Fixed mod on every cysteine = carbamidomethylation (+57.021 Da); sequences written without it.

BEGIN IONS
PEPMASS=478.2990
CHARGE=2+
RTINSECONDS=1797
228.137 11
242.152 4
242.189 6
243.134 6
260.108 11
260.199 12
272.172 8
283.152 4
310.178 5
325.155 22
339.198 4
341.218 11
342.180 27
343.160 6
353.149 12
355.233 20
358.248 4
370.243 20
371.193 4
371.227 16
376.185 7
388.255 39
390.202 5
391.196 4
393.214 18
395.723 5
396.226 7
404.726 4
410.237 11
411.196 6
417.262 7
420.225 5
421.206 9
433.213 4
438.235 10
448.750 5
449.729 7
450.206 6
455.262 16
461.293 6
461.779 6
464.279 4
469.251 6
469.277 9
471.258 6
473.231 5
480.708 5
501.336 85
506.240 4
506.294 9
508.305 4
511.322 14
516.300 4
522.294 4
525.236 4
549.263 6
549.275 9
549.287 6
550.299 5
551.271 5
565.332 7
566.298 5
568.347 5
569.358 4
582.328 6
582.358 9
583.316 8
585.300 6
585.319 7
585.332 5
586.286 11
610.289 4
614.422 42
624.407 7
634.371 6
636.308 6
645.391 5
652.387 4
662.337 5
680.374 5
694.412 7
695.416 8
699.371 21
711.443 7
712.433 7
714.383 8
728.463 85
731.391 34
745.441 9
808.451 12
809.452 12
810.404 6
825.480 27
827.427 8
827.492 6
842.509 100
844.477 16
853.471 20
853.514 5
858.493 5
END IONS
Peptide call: INNLQLLK
Estimated probability: 99%
Calculated monoisotopic mass: 954.5862 Da; Backbone bonds with an ion: 6 of 7; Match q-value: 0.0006; Residues whose order the peaks leave open: L7-K8
Interpreted peaks: 260.199 y2 +LK, 501.336 y4 +QL, 614.422 y5 +L, 728.463 y6 +N, 842.509 y7 +N, 228.137 b2 +IN, 342.180 b3 +N, 455.262 b4 +L, 583.316 b5 +Q, 711.443 y6-NH3, 825.480 y7-NH3, 325.155 b3-NH3, 438.235 b4-NH3, 566.298 b5-NH3, 355.233 internal-LQL, 469.277 internal-NLQL

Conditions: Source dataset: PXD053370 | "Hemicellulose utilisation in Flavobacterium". Sample species: Flavobacterium sp. F52. Experimental condition: material: whole cells; medium: minimal A medium with glucose. Enzymatic digestion was performed using trypsin. Data were collected on Orbitrap Fusion.